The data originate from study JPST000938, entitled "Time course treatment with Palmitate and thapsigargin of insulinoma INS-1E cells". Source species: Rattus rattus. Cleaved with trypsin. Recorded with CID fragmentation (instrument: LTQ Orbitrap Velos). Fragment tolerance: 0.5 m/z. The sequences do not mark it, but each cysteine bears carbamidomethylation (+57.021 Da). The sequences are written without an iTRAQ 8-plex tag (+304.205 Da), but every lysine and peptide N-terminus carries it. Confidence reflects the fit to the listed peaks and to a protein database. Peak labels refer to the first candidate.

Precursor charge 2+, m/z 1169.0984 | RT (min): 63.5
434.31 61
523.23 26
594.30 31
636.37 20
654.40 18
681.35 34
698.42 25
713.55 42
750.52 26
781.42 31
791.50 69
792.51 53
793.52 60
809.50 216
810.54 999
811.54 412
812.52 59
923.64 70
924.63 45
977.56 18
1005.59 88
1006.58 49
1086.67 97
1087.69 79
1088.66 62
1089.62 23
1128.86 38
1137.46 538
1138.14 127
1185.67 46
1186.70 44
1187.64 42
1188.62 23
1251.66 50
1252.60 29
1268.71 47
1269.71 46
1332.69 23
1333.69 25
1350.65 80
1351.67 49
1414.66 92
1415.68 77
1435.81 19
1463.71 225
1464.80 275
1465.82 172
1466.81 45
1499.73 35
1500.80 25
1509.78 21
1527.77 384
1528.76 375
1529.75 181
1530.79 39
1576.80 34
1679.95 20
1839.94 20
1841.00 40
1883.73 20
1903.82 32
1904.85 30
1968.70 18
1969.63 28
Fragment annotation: y6 = 713.55, y7 = 810.54, y8 = 923.64, y9 = 1086.67, y10 = 1185.67, y11 = 1332.69, b1 = 434.31, b2 = 594.30, b3 = 681.35, b4 = 809.50, b6 = 1005.59, b8 = 1251.66, b9 = 1414.66, b10 = 1527.77, y7-NH3 = 793.52, b4-H2O = 791.50, b10-H2O = 1509.78, a4 = 781.42, a6 = 977.56, a10 = 1499.73, y7 13C = 811.54, y8 13C = 924.63, b6 13C = 1006.58, y9 13C = 1087.69, b8 13C = 1252.60, b9 13C = 1415.68
First choice: ECSQPVM[+15.9949]VYIPPQAELR (almost certain)
Chemical formula: C95[13C]7H165N26[15N]O31S2
Calculated mass: 2336.1811 Da
Mass error: +0.5 ppm
Bonds covered: 10 of 16
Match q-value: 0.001
Measured neutral mass: 2336.182 Da
Residues the ladder does not order: P5-V6, P12-R17